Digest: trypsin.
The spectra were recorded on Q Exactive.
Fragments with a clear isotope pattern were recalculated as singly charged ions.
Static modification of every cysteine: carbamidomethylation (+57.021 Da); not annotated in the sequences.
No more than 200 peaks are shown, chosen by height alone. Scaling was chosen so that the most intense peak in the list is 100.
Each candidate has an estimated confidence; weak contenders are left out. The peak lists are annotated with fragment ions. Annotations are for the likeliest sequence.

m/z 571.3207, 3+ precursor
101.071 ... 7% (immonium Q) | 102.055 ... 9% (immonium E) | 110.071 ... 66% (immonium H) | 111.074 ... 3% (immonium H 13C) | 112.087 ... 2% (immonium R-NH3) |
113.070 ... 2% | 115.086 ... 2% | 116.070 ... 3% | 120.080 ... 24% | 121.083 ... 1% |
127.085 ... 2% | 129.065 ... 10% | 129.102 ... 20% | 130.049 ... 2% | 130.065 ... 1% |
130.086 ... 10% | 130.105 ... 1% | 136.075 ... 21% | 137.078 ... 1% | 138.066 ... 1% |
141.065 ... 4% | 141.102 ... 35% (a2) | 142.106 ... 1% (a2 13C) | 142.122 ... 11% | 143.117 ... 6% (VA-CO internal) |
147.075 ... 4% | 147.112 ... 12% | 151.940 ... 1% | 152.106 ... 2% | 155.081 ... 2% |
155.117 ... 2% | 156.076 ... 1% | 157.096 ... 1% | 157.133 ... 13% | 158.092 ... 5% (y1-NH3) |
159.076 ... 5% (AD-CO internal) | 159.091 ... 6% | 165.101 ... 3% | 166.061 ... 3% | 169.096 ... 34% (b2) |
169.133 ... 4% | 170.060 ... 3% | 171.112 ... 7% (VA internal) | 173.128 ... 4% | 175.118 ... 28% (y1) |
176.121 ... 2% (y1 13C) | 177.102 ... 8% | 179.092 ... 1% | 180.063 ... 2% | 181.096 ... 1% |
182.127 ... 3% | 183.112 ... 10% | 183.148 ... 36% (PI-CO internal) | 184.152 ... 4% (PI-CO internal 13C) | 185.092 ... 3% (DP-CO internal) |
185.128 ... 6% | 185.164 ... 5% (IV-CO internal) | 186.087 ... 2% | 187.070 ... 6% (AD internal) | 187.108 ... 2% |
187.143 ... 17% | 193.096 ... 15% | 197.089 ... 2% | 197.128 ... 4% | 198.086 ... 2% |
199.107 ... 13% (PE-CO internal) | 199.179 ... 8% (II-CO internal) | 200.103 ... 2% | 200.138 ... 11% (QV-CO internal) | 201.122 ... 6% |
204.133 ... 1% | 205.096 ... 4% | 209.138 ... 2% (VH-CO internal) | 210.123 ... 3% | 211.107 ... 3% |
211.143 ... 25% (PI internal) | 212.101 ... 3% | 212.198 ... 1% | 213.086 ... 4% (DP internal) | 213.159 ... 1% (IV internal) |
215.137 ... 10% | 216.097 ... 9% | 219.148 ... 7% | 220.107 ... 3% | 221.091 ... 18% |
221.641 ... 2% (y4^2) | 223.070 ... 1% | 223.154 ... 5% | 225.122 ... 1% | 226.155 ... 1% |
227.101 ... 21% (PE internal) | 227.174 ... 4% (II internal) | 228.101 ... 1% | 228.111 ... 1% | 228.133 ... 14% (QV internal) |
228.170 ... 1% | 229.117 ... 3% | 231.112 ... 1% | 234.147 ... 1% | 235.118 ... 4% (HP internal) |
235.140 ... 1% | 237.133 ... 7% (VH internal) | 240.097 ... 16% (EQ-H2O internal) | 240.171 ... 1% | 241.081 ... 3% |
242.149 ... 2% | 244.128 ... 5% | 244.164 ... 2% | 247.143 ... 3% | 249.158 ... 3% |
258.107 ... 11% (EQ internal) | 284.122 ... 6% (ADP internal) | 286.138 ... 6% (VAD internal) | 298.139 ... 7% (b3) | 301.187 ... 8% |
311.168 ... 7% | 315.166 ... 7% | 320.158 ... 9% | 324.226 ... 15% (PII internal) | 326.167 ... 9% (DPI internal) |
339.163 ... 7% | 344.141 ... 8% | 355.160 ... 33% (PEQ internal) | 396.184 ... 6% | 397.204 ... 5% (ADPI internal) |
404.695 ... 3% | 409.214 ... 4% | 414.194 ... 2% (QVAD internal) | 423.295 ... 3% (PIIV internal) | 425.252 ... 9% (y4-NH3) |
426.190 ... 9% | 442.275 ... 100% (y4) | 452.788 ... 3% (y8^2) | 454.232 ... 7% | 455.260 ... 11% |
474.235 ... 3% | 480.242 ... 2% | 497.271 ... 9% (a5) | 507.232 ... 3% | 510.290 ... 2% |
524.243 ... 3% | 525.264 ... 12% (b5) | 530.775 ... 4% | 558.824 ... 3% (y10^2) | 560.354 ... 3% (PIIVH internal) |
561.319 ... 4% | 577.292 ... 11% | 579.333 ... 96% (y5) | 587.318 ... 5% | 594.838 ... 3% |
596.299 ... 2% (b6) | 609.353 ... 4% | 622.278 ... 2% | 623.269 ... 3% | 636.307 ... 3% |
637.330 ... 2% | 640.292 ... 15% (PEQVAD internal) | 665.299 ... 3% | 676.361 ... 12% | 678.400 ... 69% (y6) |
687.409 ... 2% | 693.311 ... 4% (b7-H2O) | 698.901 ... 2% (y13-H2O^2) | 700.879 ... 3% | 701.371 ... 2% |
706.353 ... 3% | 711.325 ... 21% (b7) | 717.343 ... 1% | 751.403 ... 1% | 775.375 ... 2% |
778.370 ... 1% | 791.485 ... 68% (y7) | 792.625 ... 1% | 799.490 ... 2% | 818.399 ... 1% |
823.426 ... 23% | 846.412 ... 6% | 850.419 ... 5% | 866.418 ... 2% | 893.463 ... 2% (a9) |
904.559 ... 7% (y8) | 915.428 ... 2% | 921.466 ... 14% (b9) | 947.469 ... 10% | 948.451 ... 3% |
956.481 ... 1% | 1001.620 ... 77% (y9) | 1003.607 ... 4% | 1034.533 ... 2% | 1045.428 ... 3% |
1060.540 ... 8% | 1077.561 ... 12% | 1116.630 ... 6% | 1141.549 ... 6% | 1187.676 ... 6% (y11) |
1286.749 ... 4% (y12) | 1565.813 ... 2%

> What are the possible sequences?
APEQVADPIIVHPAVR (confidence 99%)

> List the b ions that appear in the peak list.
b2, b3, b5, b6, b7 and b9.

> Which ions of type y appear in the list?
y1, y4, y5, y6, y7, y8, y9, y10, y11 and y12.